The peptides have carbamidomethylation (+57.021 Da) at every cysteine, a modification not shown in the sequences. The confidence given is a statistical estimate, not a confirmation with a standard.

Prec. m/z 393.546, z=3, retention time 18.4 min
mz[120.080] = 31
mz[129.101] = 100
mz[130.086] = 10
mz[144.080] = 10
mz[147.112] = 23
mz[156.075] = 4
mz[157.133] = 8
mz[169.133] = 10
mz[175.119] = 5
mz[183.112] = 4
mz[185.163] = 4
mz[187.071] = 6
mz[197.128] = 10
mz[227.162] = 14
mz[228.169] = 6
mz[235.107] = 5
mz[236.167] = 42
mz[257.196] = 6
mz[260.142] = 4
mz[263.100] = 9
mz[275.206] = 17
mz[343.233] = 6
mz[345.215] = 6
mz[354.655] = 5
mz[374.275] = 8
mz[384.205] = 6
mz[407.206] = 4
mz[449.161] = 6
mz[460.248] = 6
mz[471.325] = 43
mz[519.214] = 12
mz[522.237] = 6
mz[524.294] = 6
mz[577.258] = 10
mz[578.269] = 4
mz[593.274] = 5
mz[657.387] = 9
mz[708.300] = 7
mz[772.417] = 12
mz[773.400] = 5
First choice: MKFDADPVKK, probability 0.99
Modified residues: none
Monoisotopic mass: 1177.6165 Da
Cleavages seen: 9 of 9
Neutral mass: 1177.616 Da
Ions assigned: 129.101 y1-H2O, 471.325 y4, 236.167 y4^2+, 120.080 immonium F, 147.112 y1, 275.206 y2, 772.417 y7, 197.128 internal-PV, 130.086 y1-NH3, 169.133 internal-PV-CO, 263.100 internal-FD, 657.387 y6, 374.275 y3, 708.300 b6, 524.294 y9^2+, 228.169 internal-VK, 522.237 b4, 257.196 y2-H2O, 460.248 y8^2+, 187.071 internal-DA, 235.107 internal-FD-CO, 593.274 b5, 354.655 b6^2+, 260.142 b2, 407.206 b3

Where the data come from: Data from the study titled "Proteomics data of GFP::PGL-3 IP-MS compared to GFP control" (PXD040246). The biological source of the sample is Caenorhabditis elegans. For digestion, trypsin was used. Spectra from Orbitrap Exploris 480, fragmentation method HCD.